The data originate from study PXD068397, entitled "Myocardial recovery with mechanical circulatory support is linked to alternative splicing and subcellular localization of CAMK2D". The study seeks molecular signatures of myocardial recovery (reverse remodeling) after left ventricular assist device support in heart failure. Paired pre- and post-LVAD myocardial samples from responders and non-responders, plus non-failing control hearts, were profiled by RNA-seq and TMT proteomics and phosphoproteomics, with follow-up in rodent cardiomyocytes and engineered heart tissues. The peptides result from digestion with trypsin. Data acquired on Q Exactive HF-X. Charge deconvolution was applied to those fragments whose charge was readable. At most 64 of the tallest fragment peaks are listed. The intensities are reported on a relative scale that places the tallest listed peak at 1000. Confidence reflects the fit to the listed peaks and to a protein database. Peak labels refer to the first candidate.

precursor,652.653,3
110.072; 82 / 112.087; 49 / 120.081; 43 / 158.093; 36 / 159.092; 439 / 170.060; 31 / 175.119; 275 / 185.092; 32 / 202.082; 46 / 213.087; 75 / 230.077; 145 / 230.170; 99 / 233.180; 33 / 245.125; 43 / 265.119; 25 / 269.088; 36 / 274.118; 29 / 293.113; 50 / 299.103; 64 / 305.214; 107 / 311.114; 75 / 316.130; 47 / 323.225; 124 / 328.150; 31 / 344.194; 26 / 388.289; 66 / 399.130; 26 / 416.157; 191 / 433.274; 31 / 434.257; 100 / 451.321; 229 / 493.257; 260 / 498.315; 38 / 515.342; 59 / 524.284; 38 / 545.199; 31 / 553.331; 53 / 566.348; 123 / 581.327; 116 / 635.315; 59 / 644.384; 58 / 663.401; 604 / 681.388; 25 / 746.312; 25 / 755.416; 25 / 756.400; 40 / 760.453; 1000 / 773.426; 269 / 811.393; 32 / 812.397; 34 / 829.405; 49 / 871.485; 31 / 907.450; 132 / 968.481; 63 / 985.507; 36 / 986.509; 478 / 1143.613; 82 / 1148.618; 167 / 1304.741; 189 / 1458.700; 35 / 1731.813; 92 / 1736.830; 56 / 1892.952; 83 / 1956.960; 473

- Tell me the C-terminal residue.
  It is arginine (R).

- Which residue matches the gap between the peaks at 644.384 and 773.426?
  With a residue mass of 129.043, glutamate (E) matches the gap of 129.042.

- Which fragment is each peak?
  m/z 175.12: y1
m/z 515.34: y4
m/z 644.38: y5
m/z 773.43: y6
m/z 985.51: y8
m/z 493.26: y8^2+
m/z 434.26: b1
m/z 581.33: b2
m/z 158.09: y1-17
m/z 498.32: y4-17
m/z 755.42: y6-18
m/z 756.40: y6-17
m/z 968.48: y8-17
m/z 1458.70: y12-64
m/z 907.45: b5-64
m/z 553.33: a2
m/z 112.09: R-17 immonium
m/z 120.08: F immonium
m/z 305.21: cleaved tag

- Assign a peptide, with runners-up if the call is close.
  {"[+304.2071]-EFM[+15.9949]QDPDEEALRR": "99%"}

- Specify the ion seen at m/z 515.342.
  The peak at m/z 515.342 is assigned to y4, which represents the last 4 residues (ALRR), charge 1+.

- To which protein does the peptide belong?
  LIM domain-binding protein 3 (LDB3, O75112), residues 285 to 297.